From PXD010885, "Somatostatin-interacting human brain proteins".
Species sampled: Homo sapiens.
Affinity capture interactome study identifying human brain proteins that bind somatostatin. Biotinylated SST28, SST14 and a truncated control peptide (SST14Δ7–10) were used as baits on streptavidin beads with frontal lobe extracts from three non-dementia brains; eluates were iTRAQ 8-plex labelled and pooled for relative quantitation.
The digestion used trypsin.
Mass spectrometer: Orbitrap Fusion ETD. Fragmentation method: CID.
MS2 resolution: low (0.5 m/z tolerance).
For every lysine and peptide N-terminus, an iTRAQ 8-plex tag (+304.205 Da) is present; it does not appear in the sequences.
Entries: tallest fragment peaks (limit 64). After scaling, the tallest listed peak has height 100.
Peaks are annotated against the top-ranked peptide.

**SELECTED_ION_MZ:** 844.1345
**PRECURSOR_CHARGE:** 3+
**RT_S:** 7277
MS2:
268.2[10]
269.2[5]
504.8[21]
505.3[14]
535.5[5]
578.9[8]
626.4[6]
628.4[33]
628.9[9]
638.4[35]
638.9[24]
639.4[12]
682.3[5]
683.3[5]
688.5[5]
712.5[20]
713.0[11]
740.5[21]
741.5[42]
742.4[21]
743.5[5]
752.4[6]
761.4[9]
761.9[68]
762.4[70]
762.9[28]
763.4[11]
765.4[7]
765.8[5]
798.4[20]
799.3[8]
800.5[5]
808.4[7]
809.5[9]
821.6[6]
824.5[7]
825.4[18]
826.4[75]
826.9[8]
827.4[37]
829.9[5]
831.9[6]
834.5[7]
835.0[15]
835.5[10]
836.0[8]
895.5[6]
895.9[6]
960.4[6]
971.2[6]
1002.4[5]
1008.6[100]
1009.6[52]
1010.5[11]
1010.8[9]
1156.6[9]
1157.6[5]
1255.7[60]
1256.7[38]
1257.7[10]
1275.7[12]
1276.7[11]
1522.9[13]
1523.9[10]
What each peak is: [(741.5, "y7"), (798.4, "y8 +G"), (1008.6, "y10 +PI"), (504.8, "y10(2+)"), (1275.7, "y13 +PAV"), (638.4, "y13(2+)"), (960.4, "b7"), (1156.6, "b9 +PV"), (578.9, "b9(2+)"), (1255.7, "b10 +V"), (628.4, "b10(2+)"), (712.5, "b12(2+) +PA"), (1522.9, "b13 +V"), (761.9, "b13(2+)"), (895.5, "b16(2+) +PIG"), (626.4, "y6-H2O"), (834.5, "y17-H2O(2+)"), (742.4, "y7 M+1"), (799.3, "y8 M+1"), (1009.6, "y10 M+1"), (1157.6, "b9 M+1"), (1256.7, "b10 M+1"), (1276.7, "y13 M+1"), (1523.9, "b13 M+1")]
Suggested sequence: ASPSPTDPVVPAVPIGPPPAGFR (prob. 0.90)
Modifications: only the fixed ones; Mass error: -3.2 ppm; Cleavages seen: 7 of 22; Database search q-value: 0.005; Protein: Pyruvate carboxylase, mitochondrial (PC, P11498); Protein positions: 520-542; Species: Homo sapiens